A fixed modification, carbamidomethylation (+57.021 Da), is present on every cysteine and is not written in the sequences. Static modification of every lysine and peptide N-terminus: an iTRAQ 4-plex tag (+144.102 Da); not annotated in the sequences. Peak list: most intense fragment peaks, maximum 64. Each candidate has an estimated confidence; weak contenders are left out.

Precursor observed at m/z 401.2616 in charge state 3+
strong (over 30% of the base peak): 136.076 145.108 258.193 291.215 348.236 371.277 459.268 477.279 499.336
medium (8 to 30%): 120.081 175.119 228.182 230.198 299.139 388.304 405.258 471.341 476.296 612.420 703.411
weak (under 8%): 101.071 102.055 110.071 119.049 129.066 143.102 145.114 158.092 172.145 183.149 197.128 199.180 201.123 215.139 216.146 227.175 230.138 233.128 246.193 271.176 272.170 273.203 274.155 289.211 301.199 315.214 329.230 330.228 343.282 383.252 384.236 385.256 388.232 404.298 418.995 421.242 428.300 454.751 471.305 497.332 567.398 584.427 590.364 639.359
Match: IIQLIEGK
Estimated confidence: 99%
Modifications: only the fixed ones
Backbone bonds with an ion: 7 of 7
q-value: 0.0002
Organism: Mus musculus
Neutral mass: 1200.763 Da
Stretches of unproven order: none
Interpreted peaks: y_1 291.215; y_2 348.236; y_3 477.279; y_4 590.364; b_1 258.193; b_2 371.277; b_3 499.336; b_4 612.420; y_1-H2O 273.203; y_2-H2O 330.228; y_3-H2O 459.268; y_3-H2O^2 230.138; a_1 230.198; a_2 343.282; a_3 471.341; a_4 584.427; internal-LI-CO 199.180; internal-LI 227.175; imm. Q 101.071; imm. E 102.055; whole tag 145.108

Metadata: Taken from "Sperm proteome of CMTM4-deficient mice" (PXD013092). Species of origin: Mus musculus. Sample conditions: material: sperm; itraq mix: Cmtm4 knockout and wild type. The digestion used trypsin. Spectrometer: Q Exactive.